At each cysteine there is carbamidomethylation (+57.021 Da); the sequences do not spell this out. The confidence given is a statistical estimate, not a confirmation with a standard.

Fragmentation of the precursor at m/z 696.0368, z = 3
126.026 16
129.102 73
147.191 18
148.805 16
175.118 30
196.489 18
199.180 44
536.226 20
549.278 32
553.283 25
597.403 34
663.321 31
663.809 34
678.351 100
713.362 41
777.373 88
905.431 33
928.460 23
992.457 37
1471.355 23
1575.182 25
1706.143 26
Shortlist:
1. IIKLEPIAESSGANNGAM[Oxidation]VR, 0.90
Monoisotopic mass: 2085.0888 Da
Precursor error: -0.1 ppm
Matched intensity: 45%
Cleavages seen: 7 of 19
Protein match: Nucleoporin SEH1 (LOC113505304, A0A7E5WSG7)
Protein positions: 270-289
Measured neutral mass: 2085.089 Da
Explained peaks:
175.118  y1
199.180  a2
549.278  y5
597.403  b5
663.321  y6
777.373  y7
905.431  y9
928.460  y10-CH4SO
992.457  y10

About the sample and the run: Organisms in this study: Spodoptera frugiperda and Trichoplusia ni. Digestion protease: trypsin. Charge deconvolution was applied to those fragments whose charge was readable.